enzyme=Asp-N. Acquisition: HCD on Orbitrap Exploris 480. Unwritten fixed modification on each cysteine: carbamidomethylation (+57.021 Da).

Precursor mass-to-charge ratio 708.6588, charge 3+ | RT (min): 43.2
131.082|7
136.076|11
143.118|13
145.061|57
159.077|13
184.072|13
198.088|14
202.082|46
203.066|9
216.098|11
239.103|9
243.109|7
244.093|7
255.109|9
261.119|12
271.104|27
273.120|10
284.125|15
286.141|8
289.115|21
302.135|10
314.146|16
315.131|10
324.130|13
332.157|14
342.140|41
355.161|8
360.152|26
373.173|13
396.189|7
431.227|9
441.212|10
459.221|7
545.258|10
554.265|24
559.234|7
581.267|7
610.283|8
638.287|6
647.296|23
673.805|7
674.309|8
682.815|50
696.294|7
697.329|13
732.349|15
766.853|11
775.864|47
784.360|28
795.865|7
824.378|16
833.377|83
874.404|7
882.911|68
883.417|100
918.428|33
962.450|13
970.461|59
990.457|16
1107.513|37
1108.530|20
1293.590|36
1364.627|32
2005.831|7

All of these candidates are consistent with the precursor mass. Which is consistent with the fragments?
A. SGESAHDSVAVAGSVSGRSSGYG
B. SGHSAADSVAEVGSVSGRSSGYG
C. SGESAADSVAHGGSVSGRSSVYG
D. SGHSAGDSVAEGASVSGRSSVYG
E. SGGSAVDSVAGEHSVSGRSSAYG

E, that is, SGGSAVDSVAGEHSVSGRSSAYG.

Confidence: secure
Marked peaks:
- 883.417: y18(2+)+i
- 833.377: y17(2+)
- 882.911: y18(2+)
- 970.461: y10
- 145.061: b2
- 682.815: y14(2+)
- 775.864: y16(2+)
- 202.082: b3
- 342.140: b5-H2O
- 1107.513: y11
- 1293.590: y13
- 918.428: y19(2+)
- 1364.627: y14
- 784.360: y8
- 271.104: b4-H2O
- 360.152: b5
- 554.265: y11(2+)
- 647.296: y13(2+)
- 289.115: b4
- 824.378: y17-H2O(2+)
- 990.457: y21(2+)
- 732.349: y15(2+)
- 284.125: internal VDS-H2O
- 198.088: internal GSA-H2O
- 332.157: a5
- 697.329: y7
- 373.173: internal SAVD
- 159.077: internal SA
- 184.072: b3-H2O
- 324.130: internal GEH
- 261.119: a4
- 136.076: imm. Y
- 216.098: internal GSA
- 766.853: y16-H2O(2+)
- 302.135: internal VDS
- 273.120: internal GGSA
- 545.258: y11-H2O(2+)
- 441.212: b6-H2O
- 431.227: a6
- 239.103: y2
- 203.066: internal DS
- 674.309: y14-H2O(2+)+i
- 286.141: internal AVD
- 673.805: y14-H2O(2+)
- 459.221: b6
- 874.404: y18-NH3(2+)
- 131.082: internal SA-CO
- 638.287: y13-H2O(2+)